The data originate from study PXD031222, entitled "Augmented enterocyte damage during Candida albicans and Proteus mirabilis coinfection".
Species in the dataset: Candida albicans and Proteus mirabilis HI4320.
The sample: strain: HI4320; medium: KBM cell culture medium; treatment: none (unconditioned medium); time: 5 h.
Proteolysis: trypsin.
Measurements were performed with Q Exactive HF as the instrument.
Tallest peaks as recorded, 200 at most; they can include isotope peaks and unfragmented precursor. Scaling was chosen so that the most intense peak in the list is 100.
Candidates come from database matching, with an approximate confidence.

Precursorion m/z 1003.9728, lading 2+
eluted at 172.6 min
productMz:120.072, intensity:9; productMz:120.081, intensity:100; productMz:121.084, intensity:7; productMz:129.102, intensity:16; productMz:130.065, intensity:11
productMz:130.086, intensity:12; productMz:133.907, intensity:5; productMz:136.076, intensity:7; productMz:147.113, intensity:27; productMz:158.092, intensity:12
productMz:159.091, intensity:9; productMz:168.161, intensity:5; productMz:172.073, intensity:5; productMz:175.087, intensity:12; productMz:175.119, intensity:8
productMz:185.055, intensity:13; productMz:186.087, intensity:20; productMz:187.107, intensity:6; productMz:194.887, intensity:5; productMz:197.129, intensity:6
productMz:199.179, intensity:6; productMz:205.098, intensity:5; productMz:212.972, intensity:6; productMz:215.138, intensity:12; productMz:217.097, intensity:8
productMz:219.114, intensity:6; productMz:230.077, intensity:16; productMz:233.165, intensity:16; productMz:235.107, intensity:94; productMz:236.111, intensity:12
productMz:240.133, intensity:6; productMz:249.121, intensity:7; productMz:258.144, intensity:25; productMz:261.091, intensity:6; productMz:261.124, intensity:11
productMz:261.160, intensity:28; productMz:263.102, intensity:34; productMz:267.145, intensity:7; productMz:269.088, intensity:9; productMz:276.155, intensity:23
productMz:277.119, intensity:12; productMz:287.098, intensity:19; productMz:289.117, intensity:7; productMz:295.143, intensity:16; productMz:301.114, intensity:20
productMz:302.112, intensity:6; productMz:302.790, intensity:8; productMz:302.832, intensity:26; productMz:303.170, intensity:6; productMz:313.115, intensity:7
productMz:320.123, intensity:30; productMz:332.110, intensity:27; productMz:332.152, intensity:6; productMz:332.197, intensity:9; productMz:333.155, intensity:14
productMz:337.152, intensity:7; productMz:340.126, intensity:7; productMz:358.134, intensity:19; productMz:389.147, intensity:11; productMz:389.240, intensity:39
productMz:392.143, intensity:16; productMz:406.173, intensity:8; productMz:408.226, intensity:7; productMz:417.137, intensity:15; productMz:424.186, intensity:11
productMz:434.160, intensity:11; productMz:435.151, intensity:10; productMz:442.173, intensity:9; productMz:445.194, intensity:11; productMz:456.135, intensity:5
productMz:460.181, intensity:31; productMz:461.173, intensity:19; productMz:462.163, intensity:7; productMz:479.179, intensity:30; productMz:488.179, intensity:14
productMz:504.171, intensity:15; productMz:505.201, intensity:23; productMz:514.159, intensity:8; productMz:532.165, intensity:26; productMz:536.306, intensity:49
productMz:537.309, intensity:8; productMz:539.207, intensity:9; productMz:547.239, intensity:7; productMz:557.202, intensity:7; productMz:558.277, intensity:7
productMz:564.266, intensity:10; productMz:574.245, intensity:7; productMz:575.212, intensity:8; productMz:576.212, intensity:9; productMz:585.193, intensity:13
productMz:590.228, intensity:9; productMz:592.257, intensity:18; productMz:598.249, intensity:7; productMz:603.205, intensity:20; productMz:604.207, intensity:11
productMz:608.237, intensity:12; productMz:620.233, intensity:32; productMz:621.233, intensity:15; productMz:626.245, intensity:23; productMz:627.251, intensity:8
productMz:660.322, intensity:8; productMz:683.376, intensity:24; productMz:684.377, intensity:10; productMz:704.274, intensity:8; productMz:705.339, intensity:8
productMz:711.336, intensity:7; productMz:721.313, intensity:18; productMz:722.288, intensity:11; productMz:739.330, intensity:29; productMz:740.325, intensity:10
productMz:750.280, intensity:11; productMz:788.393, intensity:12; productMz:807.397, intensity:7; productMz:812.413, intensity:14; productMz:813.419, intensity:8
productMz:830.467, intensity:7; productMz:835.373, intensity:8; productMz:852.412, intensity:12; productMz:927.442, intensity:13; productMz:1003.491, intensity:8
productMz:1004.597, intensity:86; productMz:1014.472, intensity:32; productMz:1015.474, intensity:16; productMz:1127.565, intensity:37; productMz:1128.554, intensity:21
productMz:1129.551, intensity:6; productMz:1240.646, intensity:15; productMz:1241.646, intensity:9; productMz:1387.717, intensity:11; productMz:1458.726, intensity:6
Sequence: DFGDNAFIISDEFFLEK, probability 99%
Mods: none
Theoretical neutral mass: 2005.9309 Da
Precursor error: +0.1 ppm
Share of listed intensity explained: 58%
Backbone bonds with an ion: 14 of 16
Observed mass: 2005.931 Da
Peak labels: 147.113 -> y1 | 276.155 -> y2 | 389.240 -> y3 | 536.306 -> y4 | 683.376 -> y5 | 812.413 -> y6 | 927.442 -> y7 | 1014.472 -> y8 | 1127.565 -> y9 | 1240.646 -> y10 | 1387.717 -> y11 | 263.102 -> b2 | 320.123 -> b3 | 435.151 -> b4 | 620.233 -> b6 | 129.102 -> y1-H2O | 130.086 -> y1-NH3 | 258.144 -> y2-H2O | 302.112 -> b3-H2O | 417.137 -> b4-H2O | 532.165 -> b5-NH3 | 603.205 -> b6-NH3 | 750.280 -> b7-NH3 | 235.107 -> a2 | 158.092 -> int NA-CO | 186.087 -> int NA | 205.098 -> int FG | 219.114 -> int AF | 230.077 -> int DN | 233.165 -> int FI-CO | 249.121 -> int EF-CO | 261.160 -> int FI | 277.119 -> int EF | 287.098 -> int GDN | 295.143 -> int FF | 301.114 -> int DNA | 332.110 -> int SDE | 332.197 -> int AFI | 333.155 -> int NAF | 358.134 -> int GDNA | 392.143 -> int DEF | 406.173 -> int EFF-H2O | 408.226 -> int FFL | 424.186 -> int EFF | 445.194 -> int ISDE | 479.179 -> int SDEF | 120.081 -> immonium F | 121.084 -> immonium F iso1 | 236.111 -> a2 iso1 | 537.309 -> y4 iso1 | 604.207 -> b6-NH3 iso1 | 621.233 -> b6 iso1 | 684.377 -> y5 iso1 | 813.419 -> y6 iso1 | 1015.474 -> y8 iso1 | 1241.646 -> y10 iso1